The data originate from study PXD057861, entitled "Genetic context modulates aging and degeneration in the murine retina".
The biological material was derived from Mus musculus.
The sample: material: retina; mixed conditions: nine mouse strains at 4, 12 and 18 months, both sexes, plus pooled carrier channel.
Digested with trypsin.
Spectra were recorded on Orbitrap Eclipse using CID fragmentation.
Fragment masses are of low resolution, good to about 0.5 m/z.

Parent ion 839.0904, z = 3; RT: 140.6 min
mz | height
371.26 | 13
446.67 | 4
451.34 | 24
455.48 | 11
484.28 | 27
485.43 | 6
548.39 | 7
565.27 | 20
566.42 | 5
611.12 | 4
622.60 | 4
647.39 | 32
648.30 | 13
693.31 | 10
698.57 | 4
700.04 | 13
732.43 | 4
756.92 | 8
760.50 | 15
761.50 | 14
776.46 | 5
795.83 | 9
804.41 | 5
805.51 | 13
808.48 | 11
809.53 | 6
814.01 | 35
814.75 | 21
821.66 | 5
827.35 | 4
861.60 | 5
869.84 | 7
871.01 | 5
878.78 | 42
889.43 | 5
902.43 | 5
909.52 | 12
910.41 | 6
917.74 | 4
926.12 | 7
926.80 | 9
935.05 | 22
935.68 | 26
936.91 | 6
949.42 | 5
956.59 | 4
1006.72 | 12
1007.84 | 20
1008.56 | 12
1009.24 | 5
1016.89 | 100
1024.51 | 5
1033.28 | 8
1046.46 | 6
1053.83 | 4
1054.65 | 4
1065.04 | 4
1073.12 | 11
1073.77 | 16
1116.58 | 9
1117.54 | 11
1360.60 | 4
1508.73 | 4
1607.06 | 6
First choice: (+42.01)-AEQLYLENIDEFVTDQNK(+304.21)
How sure: 0.99
Next best: nothing close
Modifications: acetylation on the N-terminus and a TMTpro tag on K18 | Elemental formula: C105[13C]7H172N24[15N]2O39 | Error: +1.7 ppm | Explained intensity: 62% | Bond coverage: 14 of 17 | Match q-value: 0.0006 | Protein match: DNA polymerase delta subunit 3 (Pold3, Q9EQ28) | Protein positions: 2-19
Peak identities: y1 (451.34) | y2 (565.27) | y3 (693.31) | y4 (808.48) | y5 (909.52) | y5 2+ (455.48) | y6 (1008.56) | y10 2+ (756.92) | y11 2+ (814.01) | y12 2+ (878.78) | y13 2+ (935.05) | y14 2+ (1016.89) | y15 2+ (1073.12) | b3 (371.26) | b4 (484.28) | b5 (647.39) | b6 (760.50) | b7 (889.43) | b9 (1116.58) | b11 (1360.60) | y2-NH3 (548.39) | y13-H2O 2+ (926.12) | a6 (732.43) | b4 13C (485.43) | y2 13C (566.42) | b5 13C (648.30) | y4 13C (809.53) | y5 13C (910.41)